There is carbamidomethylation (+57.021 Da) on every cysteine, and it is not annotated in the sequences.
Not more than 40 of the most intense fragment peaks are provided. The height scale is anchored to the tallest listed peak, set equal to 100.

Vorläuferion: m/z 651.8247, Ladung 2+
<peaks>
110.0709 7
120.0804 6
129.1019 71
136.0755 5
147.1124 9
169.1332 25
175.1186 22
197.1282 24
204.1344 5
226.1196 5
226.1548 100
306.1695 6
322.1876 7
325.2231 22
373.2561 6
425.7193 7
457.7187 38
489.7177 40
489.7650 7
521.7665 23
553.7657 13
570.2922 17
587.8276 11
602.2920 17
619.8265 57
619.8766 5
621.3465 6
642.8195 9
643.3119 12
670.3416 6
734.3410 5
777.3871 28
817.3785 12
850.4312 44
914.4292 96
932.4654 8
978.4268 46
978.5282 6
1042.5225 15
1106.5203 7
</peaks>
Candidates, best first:
1) VPKPM[Oxidation]AGM[Oxidation]HFR | 99%
Molecular formula: C57H91N17O14S2
Matched intensity: 62%
Measured neutral mass: 1301.635 Da
Order not fixed by the main ion series: P4-M5, A6-H9
Marked peaks: y1 (175.1186); y2 (322.1876); y6 (734.3410); y8 (978.4268); y8++ (489.7177); y9 (1106.5203); y9++ (553.7657); y10++ (602.2920); b2 (197.1282); b3 (325.2231); y6-CH4SO (670.3416); y7-CH4SO (817.3785); y8-CH4SO (914.4292); y8-CH4SO++ (457.7187); y9-CH4SO (1042.5225); y9-CH4SO++ (521.7665); y10-CH4SO++ (570.2922); a2 (169.1332); precursor-CH4SO++ (619.8265); precursor-H2O++ (642.8195); precursor-NH3++ (643.3119); imm H (110.0709); imm F (120.0804)

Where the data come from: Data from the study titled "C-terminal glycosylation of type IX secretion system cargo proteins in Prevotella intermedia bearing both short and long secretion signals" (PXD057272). The sample under study is from Prevotella intermedia ATCC 25611 = DSM 20706. The sample: strain: ATCC 25611; medium: brain-heart infusion and tryptic soy broth with hemin, vitamin K and cysteine; time: 24 h growth. Protein cleavage by trypsin. Spectrometer: Orbitrap Fusion Lumos.